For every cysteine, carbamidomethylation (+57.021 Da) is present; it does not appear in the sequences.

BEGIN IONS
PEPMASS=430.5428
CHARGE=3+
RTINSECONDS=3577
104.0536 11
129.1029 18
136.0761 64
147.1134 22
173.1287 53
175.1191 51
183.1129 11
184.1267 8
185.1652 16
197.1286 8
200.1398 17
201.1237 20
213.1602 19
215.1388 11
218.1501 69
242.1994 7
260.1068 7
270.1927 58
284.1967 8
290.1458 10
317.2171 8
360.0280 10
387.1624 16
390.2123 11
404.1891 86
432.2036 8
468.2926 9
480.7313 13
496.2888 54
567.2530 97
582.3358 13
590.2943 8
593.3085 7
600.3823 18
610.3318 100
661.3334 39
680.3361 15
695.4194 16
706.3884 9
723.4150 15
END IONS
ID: ELSPSDTHFTR
Confidence in the match: 0.90
Modifications: none; Molecular formula: C55H84N16O20; Error: +1.4 ppm; Matched intensity: 12%; Bonds covered: 4 of 10; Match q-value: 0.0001; Source protein: Fibronectin type III and SPRY domain-containing protein 2 (FSD2, A1L4K1); Species: Homo sapiens
Peaks accounted for: 175.1191: y1 | 215.1388: a2 | 432.2036: y7++ | 480.7313: y8++ | 661.3334: y5
Probable second peptide in the scan: RLPENLYNDR (3+), giving 270.1927: b2 | 290.1458: y2 | 404.1891: y3 | 496.2888: b4 | 567.2530: y4 | 610.3318: b5 | 680.3361: y5 | 723.4150: b6

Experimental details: Sample species: Homo sapiens. Recorded for this sample: run type: pooled QC; method: Q Exactive HF-X, label-free data-dependent acquisition, unfractionated. The proteins underwent trypsin digestion. Ions fragmented via HCD.